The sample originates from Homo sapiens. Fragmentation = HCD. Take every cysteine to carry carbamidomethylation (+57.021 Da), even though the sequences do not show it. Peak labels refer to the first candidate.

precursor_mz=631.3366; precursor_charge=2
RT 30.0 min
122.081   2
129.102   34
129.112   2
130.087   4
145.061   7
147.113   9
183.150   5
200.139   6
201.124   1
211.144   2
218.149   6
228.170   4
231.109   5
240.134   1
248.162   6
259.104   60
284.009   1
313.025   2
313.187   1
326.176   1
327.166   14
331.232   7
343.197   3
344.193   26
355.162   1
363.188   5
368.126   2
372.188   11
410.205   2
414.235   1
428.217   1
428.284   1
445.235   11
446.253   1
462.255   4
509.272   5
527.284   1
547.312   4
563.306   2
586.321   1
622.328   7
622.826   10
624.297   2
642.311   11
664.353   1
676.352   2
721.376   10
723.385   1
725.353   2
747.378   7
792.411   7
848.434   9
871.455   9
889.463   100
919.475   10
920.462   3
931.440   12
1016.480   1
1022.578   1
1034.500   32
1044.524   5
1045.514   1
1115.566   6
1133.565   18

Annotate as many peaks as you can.
147.113 (y1 +K), 218.149 (y2 +A), 331.232 (y3 +L), 446.253 (y4 +D), 547.312 (y5 +T), 676.352 (y6 +E), 747.378 (y7 +A), 848.434 (y8 +T), 919.475 (y9 +A), 1034.500 (y10 +D), 1133.565 (y11 +V), 228.170 (b2 +KV), 343.197 (b3 +D), 414.235 (b4 +A), 586.321 (b6 +TA), 931.440 (b9 +ETD), 1044.524 (b10 +L), 1115.566 (b11 +A), 129.102 (y1-18), 130.087 (y1-17), 200.139 (y2-18), 201.124 (y2-17), 1016.480 (y10-18), 211.144 (b2-17), 326.176 (b3-17), 622.328 (precursor-18^2), 622.826 (precursor-17^2)

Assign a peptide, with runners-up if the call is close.
KVDATAETDLAK
Chance of being right: 0.99

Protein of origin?
Protein disulfide-isomerase A4 (PDIA4, P13667), residues 234 to 245.

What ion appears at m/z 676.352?
That peak, m/z 676.352, is y6: the last 6 residues (ETDLAK), charge 1+.

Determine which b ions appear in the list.
b2, b3, b4, b6, b9, b10 and b11.

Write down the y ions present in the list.
y1, y2, y3, y4, y5, y6, y7, y8, y9, y10 and y11.